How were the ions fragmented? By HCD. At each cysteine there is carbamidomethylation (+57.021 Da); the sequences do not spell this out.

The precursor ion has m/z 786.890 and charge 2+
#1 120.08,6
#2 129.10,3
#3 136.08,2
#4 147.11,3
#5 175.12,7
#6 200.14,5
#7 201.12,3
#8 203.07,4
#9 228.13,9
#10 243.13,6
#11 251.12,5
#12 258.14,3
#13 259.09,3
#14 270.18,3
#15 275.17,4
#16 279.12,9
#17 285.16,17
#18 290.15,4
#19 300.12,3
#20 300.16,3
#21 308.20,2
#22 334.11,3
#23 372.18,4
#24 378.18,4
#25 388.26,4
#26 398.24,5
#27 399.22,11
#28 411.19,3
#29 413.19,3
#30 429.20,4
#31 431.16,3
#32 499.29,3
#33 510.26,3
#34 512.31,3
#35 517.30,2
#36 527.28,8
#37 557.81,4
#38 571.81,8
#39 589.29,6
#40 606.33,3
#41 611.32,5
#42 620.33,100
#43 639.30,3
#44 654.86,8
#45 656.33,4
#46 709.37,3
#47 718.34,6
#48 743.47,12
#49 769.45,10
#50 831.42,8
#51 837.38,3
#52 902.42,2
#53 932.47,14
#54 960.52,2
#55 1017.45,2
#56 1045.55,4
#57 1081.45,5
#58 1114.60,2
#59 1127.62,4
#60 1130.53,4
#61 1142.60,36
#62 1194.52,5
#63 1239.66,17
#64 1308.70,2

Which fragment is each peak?
175.12 y(1) +R; 290.15 y(2) +D; 589.29 y(5) +GIQ[+0.9840]; 718.34 y(6) +E; 831.42 y(7) +L; 932.47 y(8) +T; 1045.55 y(9) +L; 1142.60 y(10) +P; 571.81 y(10)++; 1239.66 y(11) +P; 620.33 y(11)++; 203.07 b(2) +SD; 334.11 b(3) +M; 431.16 b(4) +P; 611.32 y(11)-H2O++; 243.13 int LE; 300.16 int LEG; 308.20 int PPL; 429.20 int EGIQ[+0.9840]

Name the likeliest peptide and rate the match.
#1 SDMPPLTLEGIQ[+0.9840]DR - highly likely, 90%

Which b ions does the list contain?
b2, b3 and b4.

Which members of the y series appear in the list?
y1, y2, y5, y6, y7, y8, y9, y10 and y11.

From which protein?
Acyl carrier protein, mitochondrial (NDUFAB1, O14561), residues 69 to 82.